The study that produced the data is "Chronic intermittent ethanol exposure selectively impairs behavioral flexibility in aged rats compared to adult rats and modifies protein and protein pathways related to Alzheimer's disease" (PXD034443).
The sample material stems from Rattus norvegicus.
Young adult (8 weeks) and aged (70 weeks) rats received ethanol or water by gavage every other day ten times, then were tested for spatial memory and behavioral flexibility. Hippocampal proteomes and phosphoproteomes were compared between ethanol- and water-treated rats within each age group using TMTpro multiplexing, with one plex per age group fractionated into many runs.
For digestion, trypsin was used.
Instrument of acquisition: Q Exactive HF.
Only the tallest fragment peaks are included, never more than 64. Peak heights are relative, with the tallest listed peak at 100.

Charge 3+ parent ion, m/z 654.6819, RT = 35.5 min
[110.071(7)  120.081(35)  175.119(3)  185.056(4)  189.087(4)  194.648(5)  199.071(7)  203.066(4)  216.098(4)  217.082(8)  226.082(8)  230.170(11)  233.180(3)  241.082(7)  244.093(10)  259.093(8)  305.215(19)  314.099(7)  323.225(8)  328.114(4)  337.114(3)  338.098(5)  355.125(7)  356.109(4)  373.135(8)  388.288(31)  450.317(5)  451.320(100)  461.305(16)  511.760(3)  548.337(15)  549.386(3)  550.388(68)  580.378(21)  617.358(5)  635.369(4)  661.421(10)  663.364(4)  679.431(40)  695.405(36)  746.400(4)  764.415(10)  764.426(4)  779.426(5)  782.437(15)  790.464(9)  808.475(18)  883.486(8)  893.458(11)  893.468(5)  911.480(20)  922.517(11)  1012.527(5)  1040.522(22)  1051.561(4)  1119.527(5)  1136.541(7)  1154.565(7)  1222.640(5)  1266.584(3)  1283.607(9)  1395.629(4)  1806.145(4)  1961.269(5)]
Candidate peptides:
1. FK[TMTpro]DSEENEEVK[TMTpro], 99%
Chemical formula: C73[13C]14H138N16[15N]4O30; Monoisotopic mass: 1961.0239 Da; Backbone bonds with an ion: 9 of 10; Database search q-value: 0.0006; Protein match: Cyclin-dependent kinase-like 5 (Cdkl5, A0ABK0LP10); Protein positions: 44-54; Species: Rattus norvegicus
Peak identities: {"y1": 451.32, "y2": 550.39, "y3": 679.43, "y4": 808.48, "y5": 922.52, "y6": 1051.56, "b2": 580.38, "b3": 695.41, "b4": 782.44, "b5": 911.48, "b6": 1040.52, "b7": 1154.57, "b8": 1283.61, "y3-H2O": 661.42, "y4-H2O": 790.46, "b4-H2O": 764.43, "b5-H2O": 893.47, "b6-H2O²⁺": 511.76, "b8-NH3": 1266.58, "b9-NH3": 1395.63, "a5": 883.49, "a6": 1012.53, "int. DS-H2O": 185.06, "int. SE-CO": 189.09, "int. SE-H2O": 199.07, "int. DS": 203.07, "int. EN-CO": 216.10, "int. SE": 217.08, "int. EN-H2O": 226.08, "int. EE-H2O": 241.08, "int. EN": 244.09, "int. EE": 259.09, "int. EEN-H2O": 355.13, "int. EEN": 373.14, "int. K[TMTpro]D": 548.34, "int. K[TMTpro]DS-H2O": 617.36, "int. K[TMTpro]DS": 635.37, "int. K[TMTpro]DSE": 764.42, "imm. F": 120.08, "intact tag": 305.22}